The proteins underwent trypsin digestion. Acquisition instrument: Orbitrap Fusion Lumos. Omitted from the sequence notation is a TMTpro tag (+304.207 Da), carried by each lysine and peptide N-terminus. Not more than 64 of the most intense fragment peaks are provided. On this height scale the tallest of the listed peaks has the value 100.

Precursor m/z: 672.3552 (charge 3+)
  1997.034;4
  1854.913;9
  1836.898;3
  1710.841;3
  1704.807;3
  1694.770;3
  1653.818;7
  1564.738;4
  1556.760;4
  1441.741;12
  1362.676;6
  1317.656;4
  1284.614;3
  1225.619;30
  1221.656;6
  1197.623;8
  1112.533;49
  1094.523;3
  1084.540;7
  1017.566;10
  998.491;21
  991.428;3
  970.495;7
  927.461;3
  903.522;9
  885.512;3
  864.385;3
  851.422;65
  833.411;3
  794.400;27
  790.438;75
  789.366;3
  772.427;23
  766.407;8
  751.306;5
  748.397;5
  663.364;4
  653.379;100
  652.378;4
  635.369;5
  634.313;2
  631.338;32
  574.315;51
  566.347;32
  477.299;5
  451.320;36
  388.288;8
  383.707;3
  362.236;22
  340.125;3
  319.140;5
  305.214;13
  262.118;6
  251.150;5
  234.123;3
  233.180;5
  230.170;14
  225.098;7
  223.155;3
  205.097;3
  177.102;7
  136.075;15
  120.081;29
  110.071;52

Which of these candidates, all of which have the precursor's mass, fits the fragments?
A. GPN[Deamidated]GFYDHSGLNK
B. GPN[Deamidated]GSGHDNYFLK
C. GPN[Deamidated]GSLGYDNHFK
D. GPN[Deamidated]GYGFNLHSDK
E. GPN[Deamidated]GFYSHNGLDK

Option D. In terms of matched b and y ions, the counts are 8 for A, 8 for B, 8 for C, 20 for D and 9 for E.

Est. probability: 0.99
Peak identities: {"y1+ +K": 451.320, "y2+ +D": 566.347, "y3+ +S": 653.379, "y4+ +H": 790.438, "y5+ +L": 903.522, "y6+ +N": 1017.566, "y8+ +GF": 1221.656, "y10+ +GY": 1441.741, "y11+ +N[Deamidated]": 1556.760, "y12+ +P": 1653.818, "b1+ +G": 362.236, "b3+ +PN[Deamidated]": 574.315, "b4+ +G": 631.338, "b5+ +Y": 794.400, "b6+ +G": 851.422, "b7+ +F": 998.491, "b8+ +N": 1112.533, "b9+ +L": 1225.619, "b10+ +H": 1362.676, "b12+ +SD": 1564.738, "y3-H2O+": 635.369, "y4-H2O+": 772.427, "y5-H2O+": 885.512, "b6-H2O+": 833.411, "b8-H2O+": 1094.523, "a5+": 766.407, "a7+": 970.495, "a8+": 1084.540, "a9+": 1197.623, "int. GF-CO": 177.102, "int. GF": 205.097, "int. LH-CO": 223.155, "int. HS": 225.098, "int. FN-CO": 234.123, "int. LH": 251.150, "int. FN": 262.118, "int. GFN": 319.140, "int. HSD": 340.125, "imm(H)": 110.071, "imm(F)": 120.081, "imm(Y)": 136.075, "tag ion": 305.214}